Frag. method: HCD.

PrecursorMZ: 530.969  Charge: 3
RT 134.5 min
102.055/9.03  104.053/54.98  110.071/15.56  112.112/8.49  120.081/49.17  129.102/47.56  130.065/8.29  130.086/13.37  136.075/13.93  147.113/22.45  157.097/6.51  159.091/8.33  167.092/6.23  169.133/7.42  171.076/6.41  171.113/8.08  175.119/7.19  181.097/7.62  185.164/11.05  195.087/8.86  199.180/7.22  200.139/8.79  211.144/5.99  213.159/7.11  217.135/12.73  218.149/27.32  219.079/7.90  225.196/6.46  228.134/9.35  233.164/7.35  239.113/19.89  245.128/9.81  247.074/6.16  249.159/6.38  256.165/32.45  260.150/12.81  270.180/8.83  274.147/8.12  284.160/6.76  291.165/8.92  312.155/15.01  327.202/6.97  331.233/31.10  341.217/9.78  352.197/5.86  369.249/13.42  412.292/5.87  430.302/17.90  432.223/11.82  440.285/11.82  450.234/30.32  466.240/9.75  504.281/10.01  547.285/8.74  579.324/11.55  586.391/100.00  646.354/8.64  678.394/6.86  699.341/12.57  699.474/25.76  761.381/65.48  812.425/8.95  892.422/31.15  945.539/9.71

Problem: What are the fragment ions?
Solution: y1 147.113; y2 218.149; y3 331.233; y4 430.302; y6 586.391; y7 699.474; y9 945.539; b4 450.234; b5 547.285; b5²⁺ 274.147; b6 646.354; b7 761.381; b8 892.422; y1-H2O 129.102; y1-NH3 130.086; y2-H2O 200.139; y4-H2O 412.292; b4-H2O 432.223; int GV 157.097; int LG 171.113; int VL-CO 185.164; int VL 213.159; int DM-CO 219.079; int DM 247.074; int GVV 256.165; int LGV 270.180; int SPV 284.160; int PVD 312.155; int LGVV 369.249; imm M 104.053; imm F 120.081

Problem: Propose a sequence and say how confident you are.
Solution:
1) KFSSPVDMLGVVLAK (confidence 99%)

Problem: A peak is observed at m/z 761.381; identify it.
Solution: Assignment for m/z 761.381: b7, i.e. the first 7 residues (KFSSPVD), charge 1+.

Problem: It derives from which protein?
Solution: Nebulin (NEB, P20929), residues 2356 to 2370.

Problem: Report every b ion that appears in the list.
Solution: b4, b5, b6, b7 and b8.

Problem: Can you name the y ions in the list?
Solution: y1, y2, y3, y4, y6, y7 and y9.